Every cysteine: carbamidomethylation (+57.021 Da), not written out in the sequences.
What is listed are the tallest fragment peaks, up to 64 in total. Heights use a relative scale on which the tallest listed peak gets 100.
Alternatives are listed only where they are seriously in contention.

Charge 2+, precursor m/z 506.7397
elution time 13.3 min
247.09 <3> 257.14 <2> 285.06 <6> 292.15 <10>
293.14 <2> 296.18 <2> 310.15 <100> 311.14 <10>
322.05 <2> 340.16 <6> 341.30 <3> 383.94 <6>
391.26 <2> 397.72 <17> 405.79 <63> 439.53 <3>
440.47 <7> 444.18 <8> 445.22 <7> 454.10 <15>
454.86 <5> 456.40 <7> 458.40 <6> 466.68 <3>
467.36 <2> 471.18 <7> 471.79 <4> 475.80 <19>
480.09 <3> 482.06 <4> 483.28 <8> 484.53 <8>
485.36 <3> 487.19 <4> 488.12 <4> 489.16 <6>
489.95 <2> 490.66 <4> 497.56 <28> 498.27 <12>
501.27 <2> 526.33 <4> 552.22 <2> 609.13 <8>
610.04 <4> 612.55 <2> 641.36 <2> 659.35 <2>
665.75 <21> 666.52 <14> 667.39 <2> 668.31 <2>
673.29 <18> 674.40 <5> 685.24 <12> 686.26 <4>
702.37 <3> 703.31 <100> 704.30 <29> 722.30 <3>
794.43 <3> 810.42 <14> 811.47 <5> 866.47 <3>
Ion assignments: y2+ +YK 310.15, y4+ +TD 526.33, y5+ +F 673.29, y6+ +H 810.42, y6++ 405.79, b3+ +TTH 340.16, b4+ +F 487.19, b6+ +TD 703.31, b7+ +Y 866.47, y2-H2O+ 292.15, b3-H2O+ 322.05, b6-H2O+ 685.24, precursor-H2O++ 497.56, y5+ isotope 674.40, b6-H2O+ isotope 686.26, b6+ isotope 704.30, y6+ isotope 811.47
Peptide: TTHFTDYK (0.99)
Modifications: none
Chemical formula: C46H65N11O15
Calculated mass: 1011.4662 Da
Error: -1.3 ppm
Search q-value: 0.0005
Species: Bacillus subtilis
Observed mass: 1011.465 Da
Specificity: one end was not made by the enzyme
Residues the ladder does not order: T5-D6

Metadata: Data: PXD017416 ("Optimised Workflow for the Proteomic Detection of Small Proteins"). Sample organism: Bacillus subtilis subsp. subtilis str. 168. Sample conditions: strain: 168 trp+; material: cells (intracellular proteins); extract: Lys-C digest; method: LTQ Orbitrap Elite, CID. Fragmentation type: CID. Low-resolution MS/MS; allow 0.5 m/z on fragment masses.